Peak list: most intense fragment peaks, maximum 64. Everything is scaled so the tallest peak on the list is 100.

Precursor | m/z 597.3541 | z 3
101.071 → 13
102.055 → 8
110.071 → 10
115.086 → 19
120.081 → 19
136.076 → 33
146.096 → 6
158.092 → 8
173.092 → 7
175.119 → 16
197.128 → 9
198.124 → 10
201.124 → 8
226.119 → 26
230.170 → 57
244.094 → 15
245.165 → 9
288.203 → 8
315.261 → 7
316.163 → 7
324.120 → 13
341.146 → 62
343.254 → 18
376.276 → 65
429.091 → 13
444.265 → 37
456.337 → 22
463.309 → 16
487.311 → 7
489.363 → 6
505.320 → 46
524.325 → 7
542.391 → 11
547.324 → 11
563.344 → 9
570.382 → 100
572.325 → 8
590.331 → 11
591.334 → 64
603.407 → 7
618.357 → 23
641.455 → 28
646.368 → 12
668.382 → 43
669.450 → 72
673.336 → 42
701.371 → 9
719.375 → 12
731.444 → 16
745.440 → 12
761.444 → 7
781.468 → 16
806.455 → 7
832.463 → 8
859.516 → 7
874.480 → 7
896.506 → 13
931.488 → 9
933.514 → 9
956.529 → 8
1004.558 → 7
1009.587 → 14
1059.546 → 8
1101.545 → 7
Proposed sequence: [+229.1629]-ILNVPQDLYEK[+229.1629] (prob. 99%)
Chemical formula: C77[13C]8H138N16[15N]2O23
Error: +0.7 ppm
Species: Rattus norvegicus
Observed mass: 1789.040 Da
Order not fixed by the main ion series: P5-D7
Annotated peaks:
- 101.07: Imm-Q
- 102.06: Imm-E
- 136.08: Imm-Y
- 230.17: tag ion
- 315.26: a1
- 341.15: int PQD
- 343.25: b1
- 376.28: y1
- 456.34: b2
- 487.31: y2-18
- 505.32: y2
- 542.39: a3
- 570.38: b3
- 641.46: a4
- 668.38: y3
- 669.45: b4
- 781.47: y4
- 1009.59: b7

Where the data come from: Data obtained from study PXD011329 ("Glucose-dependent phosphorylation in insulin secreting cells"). Sample: Rattus norvegicus. Recorded for this sample: strain: INS-1E; material: cell lysate; medium: Krebs-Ringer bicarbonate HEPES buffer; multiplexed conditions: high glucose 16.7 mM and low glucose 2.5 mM at 5, 30 and 60 min. Protease: trypsin. The peptides were measured on LTQ Orbitrap Elite.